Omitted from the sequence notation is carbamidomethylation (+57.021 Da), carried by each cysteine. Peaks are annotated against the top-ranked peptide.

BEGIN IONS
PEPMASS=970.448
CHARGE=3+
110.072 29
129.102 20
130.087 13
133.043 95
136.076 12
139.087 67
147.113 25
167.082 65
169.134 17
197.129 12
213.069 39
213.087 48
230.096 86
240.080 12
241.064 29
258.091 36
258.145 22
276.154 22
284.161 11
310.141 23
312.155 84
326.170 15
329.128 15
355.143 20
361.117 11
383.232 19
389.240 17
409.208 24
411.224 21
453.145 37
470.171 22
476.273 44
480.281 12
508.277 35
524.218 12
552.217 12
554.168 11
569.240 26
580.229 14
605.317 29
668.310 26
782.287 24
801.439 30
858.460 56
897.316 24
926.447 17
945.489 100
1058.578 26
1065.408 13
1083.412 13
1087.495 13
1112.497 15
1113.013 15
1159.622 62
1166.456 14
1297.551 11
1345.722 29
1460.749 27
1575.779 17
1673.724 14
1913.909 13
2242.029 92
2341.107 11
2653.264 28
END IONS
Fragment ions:
  147.113 y(1)
  276.154 y(2)
  389.240 y(3)
  476.273 y(4)
  605.317 y(5)
  801.439 y(7)
  858.460 y(8)
  945.489 y(9)
  1058.578 y(10)
  1159.622 y(11)
  1345.722 y(13)
  1460.749 y(14)
  1575.779 y(15)
  1913.909 y(18)
  2242.029 y(21)
  2341.107 y(22)
  258.091 b(2)
  355.143 b(3)
  470.171 b(4)
  569.240 b(5)
  668.310 b(6)
  129.102 y(1)-H2O
  130.087 y(1)-NH3
  258.145 y(2)-H2O
  1113.013 y(21)-NH3²⁺
  240.080 b(2)-H2O
  133.043 a(1)
  230.096 a(2)
  169.134 internal-VP-CO
  197.129 internal-VP
  213.087 internal-PD
  310.141 internal-PPD
  312.155 internal-PDV
  326.170 internal-PVE
  329.128 internal-PAC
  409.208 internal-PPDV
  411.224 internal-PDVV
  508.277 internal-PPDVV
  580.229 internal-PACHN
  110.072 imm. H
Hits: {"CPPDVVPACHNSN[Deamidated]DSVTISGPVESLEK": "70%", "CPPDVVPACHN[Deamidated]SNDSVTISGPVESLEK": "25%"}
Observed mass: 2908.322 Da

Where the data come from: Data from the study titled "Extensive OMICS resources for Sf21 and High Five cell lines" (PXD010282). The study's record names Spodoptera frugiperda and Trichoplusia ni. Sample conditions: strain: Sf21; material: cells; extract: tryptic peptides, high pH reversed-phase prefractionated; method: MaxQuant Andromeda peak list, HCD FTMS. Proteins were subjected to digestion with trypsin. Fragment m/z values are singly charged equivalents where a charge could be assigned, and as recorded otherwise.